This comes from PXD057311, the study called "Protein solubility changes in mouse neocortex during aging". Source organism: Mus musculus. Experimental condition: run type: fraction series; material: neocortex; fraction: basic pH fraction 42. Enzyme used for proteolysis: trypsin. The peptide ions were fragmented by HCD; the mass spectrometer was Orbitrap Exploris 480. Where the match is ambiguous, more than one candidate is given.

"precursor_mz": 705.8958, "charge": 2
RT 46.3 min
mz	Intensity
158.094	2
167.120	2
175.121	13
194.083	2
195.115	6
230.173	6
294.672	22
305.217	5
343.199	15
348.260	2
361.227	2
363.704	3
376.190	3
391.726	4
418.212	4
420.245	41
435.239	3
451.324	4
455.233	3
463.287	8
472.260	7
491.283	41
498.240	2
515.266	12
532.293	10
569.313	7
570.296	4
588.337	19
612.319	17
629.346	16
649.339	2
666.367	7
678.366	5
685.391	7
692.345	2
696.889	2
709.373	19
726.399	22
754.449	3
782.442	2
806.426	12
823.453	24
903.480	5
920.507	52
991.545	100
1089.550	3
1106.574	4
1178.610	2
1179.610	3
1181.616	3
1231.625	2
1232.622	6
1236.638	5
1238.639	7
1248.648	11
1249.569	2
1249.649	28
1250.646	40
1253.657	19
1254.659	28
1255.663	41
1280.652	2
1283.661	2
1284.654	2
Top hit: [+304.2071]-DAPPPPPPYR
Estimated confidence: 0.99
Elemental formula: C60[13C]7H100N14[15N]2O17; Calculated monoisotopic mass: 1409.7628 Da; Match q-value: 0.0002; Source protein: WAS/WASL-interacting protein family member 2 (Wipf2, Q6PEV3); Residues: 338-347; Neutral mass: 1409.777 Da; Order not shown by the fragments: P8-Y9
Explained peaks: 175.121 [y1], 435.239 [y3], 532.293 [y4], 629.346 [y5], 726.399 [y6], 363.704 [y6++], 823.453 [y7], 920.507 [y8], 991.545 [y9], 420.245 [b1], 491.283 [b2], 588.337 [b3], 685.391 [b4], 782.442 [b5], 158.094 [y1-NH3], 418.212 [y3-NH3], 515.266 [y4-NH3], 612.319 [y5-NH3], 709.373 [y6-NH3], 806.426 [y7-NH3], 903.480 [y8-NH3], 463.287 [a2], 754.449 [a5], 696.889 [prec-H2O++], 167.120 [int PP-CO], 195.115 [int PP], 455.233 [int PPPY], 649.339 [int PPPPPY], 305.217 [whole tag]